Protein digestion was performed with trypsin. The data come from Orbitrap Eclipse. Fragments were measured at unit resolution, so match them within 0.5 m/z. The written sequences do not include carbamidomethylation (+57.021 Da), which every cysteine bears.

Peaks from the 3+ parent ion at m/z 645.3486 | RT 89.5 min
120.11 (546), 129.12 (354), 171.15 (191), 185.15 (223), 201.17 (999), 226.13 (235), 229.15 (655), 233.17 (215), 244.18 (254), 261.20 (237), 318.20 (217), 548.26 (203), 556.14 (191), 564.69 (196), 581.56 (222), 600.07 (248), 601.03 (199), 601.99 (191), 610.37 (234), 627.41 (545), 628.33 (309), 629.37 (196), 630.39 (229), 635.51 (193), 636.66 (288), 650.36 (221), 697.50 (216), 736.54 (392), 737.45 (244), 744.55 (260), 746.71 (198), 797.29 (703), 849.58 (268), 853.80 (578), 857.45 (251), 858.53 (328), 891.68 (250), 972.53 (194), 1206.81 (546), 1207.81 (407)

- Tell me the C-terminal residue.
  K (lysine).

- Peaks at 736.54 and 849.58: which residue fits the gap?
  The residue mass of leucine or isoleucine (L/I) is 113.08, which matches the gap of 113.04.

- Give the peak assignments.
  y2 +PK 244.18 | y6 736.54 | y7 +L 849.58 | y10 +PFL 1206.81 | y14^2 797.29 | y15^2 +L 853.80 | b2 +DL 229.15 | b9 972.53 | b11^2 +LL 600.07 | y1-H2O 129.12 | y2-H2O 226.13 | a2 201.17 | imm(F) 120.11 | y6 M+1 737.45 | y10 M+1 1207.81

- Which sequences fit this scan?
  DLLGSNKPFLLFEDTPK
Certainty: 99%
Alternatives: n/a

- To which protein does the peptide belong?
  Uncharacterized protein (TGME49_204880, S8GDW1), residues 157 to 173.

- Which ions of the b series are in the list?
  b2, b9 and b11.

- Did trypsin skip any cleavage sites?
  None were missed.